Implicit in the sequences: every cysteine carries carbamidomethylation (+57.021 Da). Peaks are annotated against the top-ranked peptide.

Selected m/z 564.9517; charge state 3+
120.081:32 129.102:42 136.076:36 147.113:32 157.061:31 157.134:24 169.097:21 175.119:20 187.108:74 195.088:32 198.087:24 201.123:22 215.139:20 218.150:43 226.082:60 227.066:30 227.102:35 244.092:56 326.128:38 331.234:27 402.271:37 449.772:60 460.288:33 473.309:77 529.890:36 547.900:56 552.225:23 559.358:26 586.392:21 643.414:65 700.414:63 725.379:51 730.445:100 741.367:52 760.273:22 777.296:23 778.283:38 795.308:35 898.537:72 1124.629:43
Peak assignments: y1-H2O (129.102), y1 (147.113), int(PA) (169.097), int(GH) (195.088), y2-NH3 (201.123), y2 (218.150), b2-H2O (226.082), b2-NH3 (227.066), int(PE) (227.102), b2 (244.092), int(MGH) (326.128), y3 (331.234), y4 (402.271), y10++ (449.772), y5 (473.309), y6 (586.392), y7 (643.414), y15++ (725.379), y8 (730.445), b7-H2O (777.296), b7-NH3 (778.283), b7 (795.308), y10 (898.537), y12 (1124.629)
Best hit: (ac)-SNMGHPEPASGLAALAK, very strong
Elemental formula: C72H117N21O24S; Calculated mass: 1691.8301 Da; Share of listed intensity explained: 65%; Protein match: Fatty acid synthase (FASN, P49327); Protein's organism: Homo sapiens; Measured neutral mass: 1691.833 Da; Residues the ladder does not order: S1-N2, M3-H5, P6-E7, P8-A9

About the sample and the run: Material from Homo sapiens was analysed. Experimental condition: strain: A549; material: cells; treatment: TNF-alpha; extract: FLAG-TNF receptor complex pull-down, in-gel digestion; method: SILAC labelling; fraction: 1. Enzyme: trypsin. Acquired with HCD fragmentation.